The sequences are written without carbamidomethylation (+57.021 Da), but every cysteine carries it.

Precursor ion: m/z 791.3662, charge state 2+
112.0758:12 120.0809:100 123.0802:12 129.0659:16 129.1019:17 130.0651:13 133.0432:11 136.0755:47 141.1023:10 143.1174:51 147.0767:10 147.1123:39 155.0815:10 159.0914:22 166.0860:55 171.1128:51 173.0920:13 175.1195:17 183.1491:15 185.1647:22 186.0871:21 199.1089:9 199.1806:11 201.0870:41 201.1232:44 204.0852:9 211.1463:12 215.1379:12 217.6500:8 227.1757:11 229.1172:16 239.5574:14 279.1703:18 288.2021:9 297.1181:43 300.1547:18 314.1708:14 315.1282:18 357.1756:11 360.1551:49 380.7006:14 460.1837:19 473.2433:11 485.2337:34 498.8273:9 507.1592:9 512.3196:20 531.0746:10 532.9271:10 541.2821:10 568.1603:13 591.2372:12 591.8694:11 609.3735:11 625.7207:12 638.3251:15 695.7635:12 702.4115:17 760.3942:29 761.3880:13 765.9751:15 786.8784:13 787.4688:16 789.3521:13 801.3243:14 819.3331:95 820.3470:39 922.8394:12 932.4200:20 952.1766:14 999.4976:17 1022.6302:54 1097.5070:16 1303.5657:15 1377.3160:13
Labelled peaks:
| m/z | ion |
|---|---|
| 166.0860 | y1 |
| 279.1703 | y2 |
| 638.3251 | y5 |
| 1097.5070 | y10 |
| 171.1128 | b2 |
| 300.1547 | b3 |
| 357.1756 | b4 |
| 485.2337 | b5 |
| 1303.5657 | b13 |
| 143.1174 | a2 |
| 297.1181 | int(EGQ-18) |
| 315.1282 | int(EGQ) |
| 360.1551 | int(PFD) |
| 460.1837 | int(PMSGS) |
| 120.0809 | imm F |
Call: GIEGQPMSGSPFDIF
Reliability: 0.99
Mods: none; Elemental formula: C71H104N16O23S; Monoisotopic mass: 1580.7181 Da; Mass error: -0.2 ppm; Intensity explained: 32%; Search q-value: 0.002; Protein match: Chaperone protein DnaJ subfamily A (GL50803_009808, A8BQU9); Residues: 71-85; Measured neutral mass: 1580.718 Da

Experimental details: This sample is of Giardia lamblia ATCC 50803 origin. Sample conditions: material: trophozoite cells; medium: TYI-S-33; strain: WB-C6; genotype: parental, metronidazole sensitive. Enzyme used for proteolysis: trypsin. Acquisition details: instrument Q Exactive Plus, fragmentation HCD.